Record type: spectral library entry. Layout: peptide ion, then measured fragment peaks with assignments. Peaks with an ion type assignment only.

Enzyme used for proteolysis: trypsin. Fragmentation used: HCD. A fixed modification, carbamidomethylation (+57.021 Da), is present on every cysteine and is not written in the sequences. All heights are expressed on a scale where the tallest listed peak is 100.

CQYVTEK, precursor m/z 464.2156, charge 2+
72.0812: 43 [immonium V]
74.0605: 21 [immonium T]
84.0447: 24 [immonium E-H2O]
84.0811: 63 [immonium K-NH3]
102.0550: 23 [immonium E]
129.1021: 94 [y1-H2O]
130.0860: 49 [y1-NH3]
133.0428: 100 [a1]
136.0755: 41 [immonium Y]
147.1125: 97 [y1]
258.1445: 24 [y2-H2O]
276.1546: 25 [y2]
289.0954: 45 [b2]
377.2015: 67 [y3]
476.2704: 21 [y4]
639.3339: 53 [y5]
750.3666: 27 [y6-NH3]
P(correct): 99%